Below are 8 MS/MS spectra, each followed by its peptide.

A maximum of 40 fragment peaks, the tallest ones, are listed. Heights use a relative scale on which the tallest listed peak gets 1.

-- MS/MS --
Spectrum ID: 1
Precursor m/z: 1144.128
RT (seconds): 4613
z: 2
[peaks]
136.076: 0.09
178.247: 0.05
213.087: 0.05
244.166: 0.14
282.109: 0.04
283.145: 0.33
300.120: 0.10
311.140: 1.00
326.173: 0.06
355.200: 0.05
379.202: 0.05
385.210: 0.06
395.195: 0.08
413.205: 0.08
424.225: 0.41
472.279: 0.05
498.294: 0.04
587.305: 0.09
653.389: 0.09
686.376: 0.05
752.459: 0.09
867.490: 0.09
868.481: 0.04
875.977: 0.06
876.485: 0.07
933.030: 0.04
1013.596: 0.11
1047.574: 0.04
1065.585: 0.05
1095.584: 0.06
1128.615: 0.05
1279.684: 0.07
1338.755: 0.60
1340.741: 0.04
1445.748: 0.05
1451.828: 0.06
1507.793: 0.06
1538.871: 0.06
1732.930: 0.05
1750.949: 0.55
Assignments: 244.166 y2 +PK, 472.279 y4 +VE, 587.305 y5 +D, 686.376 y6 +V, 1013.596 y9 +TLL, 1128.615 y10 +D, 1338.755 y12 +PL, 1451.828 y13 +L, 1538.871 y14 +S, 1750.949 y16 +PD, 875.977 y16^2+, 311.140 b2 +YF, 424.225 b3 +I, 355.200 y3-H2O, 1732.930 y16-H2O, 283.145 a2, 213.087 PD internal, 282.109 PDS-H2O internal, 300.120 PDS internal, 326.173 LPD internal, 413.205 LPDS internal, 653.389 PLDTLL internal, 136.076 immonium Y, 876.485 y16^2+ M+1
Interpretation: YFILPDSLPLDTLLVDVEPK (secure)
Modifications: none; Cleavages seen: 12 of 19; From protein: Small nuclear ribonucleoprotein Sm D1 (SNRPD1, P62314); Organism: Homo sapiens

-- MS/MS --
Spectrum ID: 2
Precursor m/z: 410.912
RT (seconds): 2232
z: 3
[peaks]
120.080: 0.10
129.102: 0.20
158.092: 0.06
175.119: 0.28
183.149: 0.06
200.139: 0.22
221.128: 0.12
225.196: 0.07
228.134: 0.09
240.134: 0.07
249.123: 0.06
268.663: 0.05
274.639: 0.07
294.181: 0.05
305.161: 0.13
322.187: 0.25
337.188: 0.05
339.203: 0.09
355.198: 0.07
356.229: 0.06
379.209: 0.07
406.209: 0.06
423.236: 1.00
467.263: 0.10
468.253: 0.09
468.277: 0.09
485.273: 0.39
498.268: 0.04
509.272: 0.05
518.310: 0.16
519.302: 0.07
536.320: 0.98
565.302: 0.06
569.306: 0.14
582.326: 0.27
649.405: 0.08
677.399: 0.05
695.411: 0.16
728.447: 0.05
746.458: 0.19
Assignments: 175.119 y1 +R, 322.187 y2 +F, 423.236 y3 +T, 536.320 y4 +L, 268.663 y4^2+, 649.405 y5 +L, 746.458 y6 +P, 228.134 b2 +NL, 356.229 b3 +K, 485.273 b4 +E, 582.326 b5 +P, 695.411 b6 +L, 158.092 y1-NH3, 305.161 y2-NH3, 406.209 y3-NH3, 518.310 y4-H2O, 728.447 y6-H2O, 339.203 b3-NH3, 467.263 b4-H2O, 565.302 b5-NH3, 677.399 b6-H2O, 200.139 a2, 221.128 TF-CO internal, 249.123 TF internal, 337.188 KEP-H2O internal, 355.198 KEP internal, 120.080 immonium F
Interpretation: NLKEPLLTFR (secure)
Modifications: none; Cleavages seen: 8 of 9; From protein: Rac GTPase-activating protein 1 (RACGAP1, Q9H0H5); Organism: Homo sapiens

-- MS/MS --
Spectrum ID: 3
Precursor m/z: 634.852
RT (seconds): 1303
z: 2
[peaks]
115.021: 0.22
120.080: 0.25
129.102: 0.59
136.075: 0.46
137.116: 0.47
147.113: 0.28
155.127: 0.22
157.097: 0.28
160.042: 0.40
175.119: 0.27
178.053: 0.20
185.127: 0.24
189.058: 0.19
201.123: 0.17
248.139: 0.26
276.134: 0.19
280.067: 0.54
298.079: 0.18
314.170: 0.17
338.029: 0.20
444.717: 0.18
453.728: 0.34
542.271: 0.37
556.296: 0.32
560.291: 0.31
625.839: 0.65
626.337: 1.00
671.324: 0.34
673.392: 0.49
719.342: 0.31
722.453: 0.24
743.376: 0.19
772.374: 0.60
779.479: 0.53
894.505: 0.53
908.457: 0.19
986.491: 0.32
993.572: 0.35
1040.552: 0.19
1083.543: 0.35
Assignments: 147.113 y1 +K, 722.453 y7, 779.479 y8 +G, 894.505 y9 +D, 993.572 y10 +V, 276.134 b2 +QF, 129.102 y1-H2O, 248.139 a2, 626.337 parent-NH3^2+, 120.080 immonium F
Interpretation: QFVDGPPGPVKK (probable)
Modifications: none; Cleavages seen: 5 of 11; From protein: Rac GTPase-activating protein 1 (RACGAP1, Q9H0H5); Organism: Homo sapiens

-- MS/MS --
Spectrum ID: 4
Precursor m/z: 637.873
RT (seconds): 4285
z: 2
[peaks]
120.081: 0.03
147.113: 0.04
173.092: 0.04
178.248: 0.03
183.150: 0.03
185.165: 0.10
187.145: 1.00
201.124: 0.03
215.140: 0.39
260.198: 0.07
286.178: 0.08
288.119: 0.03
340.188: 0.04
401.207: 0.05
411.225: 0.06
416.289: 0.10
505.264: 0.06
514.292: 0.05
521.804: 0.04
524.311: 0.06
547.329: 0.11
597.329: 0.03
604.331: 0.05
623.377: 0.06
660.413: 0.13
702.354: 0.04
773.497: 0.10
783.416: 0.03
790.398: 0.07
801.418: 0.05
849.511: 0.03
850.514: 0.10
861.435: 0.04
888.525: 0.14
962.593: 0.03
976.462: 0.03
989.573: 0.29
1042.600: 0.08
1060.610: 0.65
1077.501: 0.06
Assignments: 147.113 y1 +K, 260.198 y2 +L, 416.289 y4 +GV, 547.329 y5 +M, 660.413 y6 +L, 773.497 y7 +I, 888.525 y8 +D, 989.573 y9 +T, 1060.610 y10 +A, 215.140 b2 +TL, 286.178 b3 +A, 1042.600 y10-H2O, 521.804 y10-H2O^2+, 597.329 b6-H2O, 187.145 a2, 173.092 AT internal, 288.119 ATD internal, 401.207 LATD internal
Interpretation: TLATDILMGVLK (secure)
Modifications: none; Cleavages seen: 9 of 11; From protein: ATP-dependent RNA helicase DHX15 (DHX15, O43143); Organism: Homo sapiens

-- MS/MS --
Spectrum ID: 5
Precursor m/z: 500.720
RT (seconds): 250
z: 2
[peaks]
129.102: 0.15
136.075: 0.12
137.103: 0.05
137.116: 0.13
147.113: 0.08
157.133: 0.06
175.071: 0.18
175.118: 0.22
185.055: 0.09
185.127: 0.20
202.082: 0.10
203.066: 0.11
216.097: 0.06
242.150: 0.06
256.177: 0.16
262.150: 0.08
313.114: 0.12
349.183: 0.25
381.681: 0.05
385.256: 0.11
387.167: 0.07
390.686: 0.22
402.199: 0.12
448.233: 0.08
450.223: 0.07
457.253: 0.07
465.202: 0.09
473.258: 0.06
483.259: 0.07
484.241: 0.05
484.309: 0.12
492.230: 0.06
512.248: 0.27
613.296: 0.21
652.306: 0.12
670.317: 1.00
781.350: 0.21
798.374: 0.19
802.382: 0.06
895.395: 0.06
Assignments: 175.118 y1 +R, 262.150 y2 +S, 349.183 y3 +S, 512.248 y4 +Y, 613.296 y5 +T, 670.317 y6 +G, 798.374 y7 +Q, 203.066 b2 +DS, 652.306 y6-H2O, 781.350 y7-NH3, 390.686 y7-H2O^2+, 185.055 b2-H2O, 313.114 b3-H2O, 175.071 a2, 216.097 SQ internal, 136.075 immonium Y
Interpretation: DSQGTYSSR (secure)
Modifications: none; Cleavages seen: 7 of 8; From protein: 182 kDa tankyrase-1-binding protein (TNKS1BP1, Q9C0C2); Organism: Homo sapiens

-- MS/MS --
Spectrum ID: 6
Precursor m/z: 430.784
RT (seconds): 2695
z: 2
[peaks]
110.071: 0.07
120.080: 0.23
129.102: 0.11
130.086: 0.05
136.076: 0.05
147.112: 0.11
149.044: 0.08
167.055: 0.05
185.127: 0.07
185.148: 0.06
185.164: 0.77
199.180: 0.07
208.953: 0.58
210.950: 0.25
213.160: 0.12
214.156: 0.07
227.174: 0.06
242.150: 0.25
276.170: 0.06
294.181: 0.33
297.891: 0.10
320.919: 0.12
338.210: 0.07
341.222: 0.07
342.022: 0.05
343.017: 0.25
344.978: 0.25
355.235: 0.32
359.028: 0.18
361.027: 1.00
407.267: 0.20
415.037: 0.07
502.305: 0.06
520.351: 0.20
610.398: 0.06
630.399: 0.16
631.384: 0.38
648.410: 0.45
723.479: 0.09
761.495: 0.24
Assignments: 147.112 y1 +K, 294.181 y2 +F, 407.267 y3 +L, 520.351 y4 +L, 648.410 y5 +Q, 761.495 y6 +I, 213.160 b2 +VI, 341.222 b3 +Q, 129.102 y1-H2O, 130.086 y1-NH3, 276.170 y2-H2O, 631.384 y5-NH3, 185.164 a2, 199.180 LL-CO internal, 214.156 IQ-CO internal, 227.174 LL internal, 242.150 IQ internal, 355.235 IQL internal, 502.305 QLLF internal, 120.080 immonium F
Interpretation: VIQLLFK (secure)
Modifications: none; Cleavages seen: 6 of 6

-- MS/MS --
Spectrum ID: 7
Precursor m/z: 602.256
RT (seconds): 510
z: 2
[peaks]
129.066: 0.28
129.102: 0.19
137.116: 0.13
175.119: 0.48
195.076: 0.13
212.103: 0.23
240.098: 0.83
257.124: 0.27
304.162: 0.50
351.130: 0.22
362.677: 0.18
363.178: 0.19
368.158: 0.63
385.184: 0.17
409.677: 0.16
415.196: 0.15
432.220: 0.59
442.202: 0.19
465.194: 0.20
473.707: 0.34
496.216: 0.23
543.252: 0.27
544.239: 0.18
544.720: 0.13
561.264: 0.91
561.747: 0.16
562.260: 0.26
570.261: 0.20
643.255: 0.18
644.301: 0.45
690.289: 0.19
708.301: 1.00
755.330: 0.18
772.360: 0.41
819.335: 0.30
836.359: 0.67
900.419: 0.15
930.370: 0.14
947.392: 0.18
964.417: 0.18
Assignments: 175.119 y1 +R, 304.162 y2 +E, 432.220 y3 +Q, 561.264 y4 +E, 708.301 y5 +M[+15.9949], 836.359 y6 +Q, 964.417 y7 +Q, 240.098 b2 +[-17.0265]-QQ, 368.158 b3 +Q, 496.216 b4 +Q, 643.255 b5 +M[+15.9949], 415.196 y3-NH3, 543.252 y4-H2O, 544.239 y4-NH3, 644.301 y5-CH4SO, 690.289 y5-H2O, 772.360 y6-CH4SO, 819.335 y6-NH3, 409.677 y6-H2O^2+, 900.419 y7-CH4SO, 947.392 y7-NH3, 473.707 y7-H2O^2+, 351.130 b3-NH3, 212.103 a2, 570.261 parent-CH4SO^2+, 257.124 QQ internal, 385.184 QQQ internal
Interpretation: [-17.0265]-QQQQM[+15.9949]EQER (secure)
Modifications: cyclisation to pyroglutamate on the N-terminus and oxidation on M5; Cleavages seen: 7 of 8; From protein: Plectin (PLEC, Q15149); Organism: Homo sapiens

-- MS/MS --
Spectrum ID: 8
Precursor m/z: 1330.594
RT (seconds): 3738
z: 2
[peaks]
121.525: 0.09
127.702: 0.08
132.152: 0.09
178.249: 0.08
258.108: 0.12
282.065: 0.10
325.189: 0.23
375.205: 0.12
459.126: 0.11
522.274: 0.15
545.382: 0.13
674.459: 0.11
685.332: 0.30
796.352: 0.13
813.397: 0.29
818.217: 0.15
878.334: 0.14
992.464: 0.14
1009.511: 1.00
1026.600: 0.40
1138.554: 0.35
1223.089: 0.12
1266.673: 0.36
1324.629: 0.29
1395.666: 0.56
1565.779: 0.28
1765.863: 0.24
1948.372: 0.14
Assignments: 375.205 y3 +NNK, 522.274 y4 +F, 685.332 y5 +Y, 813.397 y6 +Q, 1009.511 y8 +PV, 1138.554 y9 +E, 1324.629 y10 +W, 1395.666 y11 +A, 1565.779 y13 +GI, 1765.863 y15 +AE, 796.352 y6-NH3, 992.464 y8-NH3, 258.108 EQ internal, 325.189 PVQ internal
Interpretation: SEQEEYEAEGIAWEPVQYFNNK (probable)
Modifications: none; Cleavages seen: 10 of 21; From protein: Unconventional myosin-Ic (MYO1C, O00159); Organism: Homo sapiens

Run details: Taxonomy: Homo sapiens. Conditions of this sample: strain: PC-3; material: cells; extract: streptavidin pull-down of APEX-biotinylated proteins; silac mix: light empty-vector APEX control and heavy APEX-G3BP1. The protein sample was treated with trypsin for digestion. Setup: Orbitrap Fusion Lumos, HCD.